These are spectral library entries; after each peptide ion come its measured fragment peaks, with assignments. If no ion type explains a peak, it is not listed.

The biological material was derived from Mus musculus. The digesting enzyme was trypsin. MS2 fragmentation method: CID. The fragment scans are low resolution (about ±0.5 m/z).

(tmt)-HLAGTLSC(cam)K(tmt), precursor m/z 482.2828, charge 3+
312.1 14 y3(2+)
346.3 14 b5-H2O(2+)
355.3 12 b5(2+)
368.6 6 y4(2+)
376.2 16 y1
377.2 2 y1 13C
402.8 30 b6-H2O(2+)
411.8 33 b6(2+)
446.1 15 b7-H2O(2+)
455.2 32 b7(2+)
476.3 100 p-H2O(3+)
526.3 8 b8-H2O(2+)
535.1 8 b8(2+)
536.1 22 y2
537.0 4 y2 13C
551.2 3 b3
608.1 10 b4
623.2 41 y3
624.2 8 y3 13C
709.3 7 b5
736.3 2 y4
822.2 6 b6
823.1 2 b6 13C
Estimated probability: 99%

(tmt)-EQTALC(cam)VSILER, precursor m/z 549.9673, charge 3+
304.2 26 y2
359.0 11 b1 or y6(2+)
417.1 39 y3
418.1 9 y3 13C
438.5 16 y7(2+)
466.9 49 b6(2+)
495.2 17 y8(2+)
516.4 100 b7(2+)
530.2 22 y4
544.1 27 p-H2O(3+)
560.2 17 a3 or b8(2+)
607.4 85 b9-H2O(2+)
617.0 86 y5
659.1 23 b4
660.1 10 b4 13C
673.1 72 b10(2+)
716.2 15 y6
737.6 25 b11(2+)
876.2 18 y7
877.2 8 y7 13C
932.2 7 b6
Estimated probability: 98%

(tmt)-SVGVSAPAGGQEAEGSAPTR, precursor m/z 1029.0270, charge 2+
317.2 23 b1
356.3 9 y3-NH3
388.3 15 a2
416.3 24 b2
445.1 8 a3
473.2 47 b3
474.3 18 b3 13C
544.4 27 a4
572.3 56 b4
588.3 57 y6
589.3 26 y6 13C
641.3 25 b5-H2O
659.4 95 b5
660.4 37 b5 13C
702.5 10 a6
712.4 78 b6-H2O
713.4 28 b6-H2O 13C
730.4 93 b6
788.2 25 y8
1159.5 23 y12
1269.7 17 b12
1327.6 100 y14
1398.6 17 y15
1469.7 33 b14
1485.7 30 y16
1585.7 13 a16
1641.7 16 y18
Estimated probability: 99%

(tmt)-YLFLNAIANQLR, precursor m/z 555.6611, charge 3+
175.1 4 y1
288.2 10 y2
357.7 11 y6(2+)
416.1 4 y3
440.8 16 b5(2+)
450.3 8 y8(2+)
476.2 58 b6(2+)
506.6 6 y9(2+)
512.2 2 y4-H2O
530.1 21 y4
531.2 4 y4 13C
532.8 100 b7(2+)
549.7 16 p-H2O(3+)
568.3 26 b8(2+)
584.2 4 y5-NH3
601.2 63 y5
602.2 7 y5 13C
653.2 6 b3
689.3 18 b10(2+)
714.2 18 y6
715.2 4 y6 13C
745.9 29 b11(2+)
766.3 7 b4
767.2 2 b4 13C
785.3 4 y7
951.4 19 b6
Estimated probability: 99%